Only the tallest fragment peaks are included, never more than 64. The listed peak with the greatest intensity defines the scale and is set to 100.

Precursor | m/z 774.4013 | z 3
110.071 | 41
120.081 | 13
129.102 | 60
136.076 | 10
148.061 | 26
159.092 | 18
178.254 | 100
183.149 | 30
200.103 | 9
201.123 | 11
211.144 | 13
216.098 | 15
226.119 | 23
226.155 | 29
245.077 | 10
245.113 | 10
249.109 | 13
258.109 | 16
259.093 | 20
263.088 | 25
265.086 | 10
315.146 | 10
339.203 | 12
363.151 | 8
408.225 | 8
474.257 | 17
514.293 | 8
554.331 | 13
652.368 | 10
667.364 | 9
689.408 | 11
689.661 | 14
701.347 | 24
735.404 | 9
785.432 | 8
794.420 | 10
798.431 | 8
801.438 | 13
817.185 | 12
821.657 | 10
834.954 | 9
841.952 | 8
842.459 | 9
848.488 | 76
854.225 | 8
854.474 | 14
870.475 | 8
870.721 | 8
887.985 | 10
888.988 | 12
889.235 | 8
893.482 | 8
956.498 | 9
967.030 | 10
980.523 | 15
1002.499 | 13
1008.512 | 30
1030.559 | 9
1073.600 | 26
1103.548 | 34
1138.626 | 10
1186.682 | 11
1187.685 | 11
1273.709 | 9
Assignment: AQAATHTLVDPITGQRLWVDE (prob. 0.90)
Mods: none
Formula: C102H161N29O33
Calculated monoisotopic mass: 2320.1812 Da
Precursor error: +0.4 ppm
Species: Homo sapiens
Measured neutral mass: 2320.182 Da
Stretches of unproven order: A1-Q2, A3-L8, P11-I12, G14-W18
Marked peaks: {"110.071": "imm. H", "1103.548": "y9", "1008.512": "b10", "148.061": "y1", "263.088": "y2", "159.092": "imm. W", "980.523": "b18++", "1002.499": "y8", "794.420": "b8", "245.077": "y2-H2O", "200.103": "b2", "893.482": "b9"}

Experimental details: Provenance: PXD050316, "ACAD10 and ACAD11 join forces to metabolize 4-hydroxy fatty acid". The biological source of the sample is Homo sapiens. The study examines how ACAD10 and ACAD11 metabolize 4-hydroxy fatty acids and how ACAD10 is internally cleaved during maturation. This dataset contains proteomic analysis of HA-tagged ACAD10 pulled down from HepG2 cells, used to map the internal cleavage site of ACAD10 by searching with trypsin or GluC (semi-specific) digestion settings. The sample: material: cell lysate affinity pull-down; extract: anti-HA pull-down. Cleavage enzyme: Glu-C. Tandem mass spectra were obtained on Orbitrap Fusion Lumos by means of HCD fragmentation.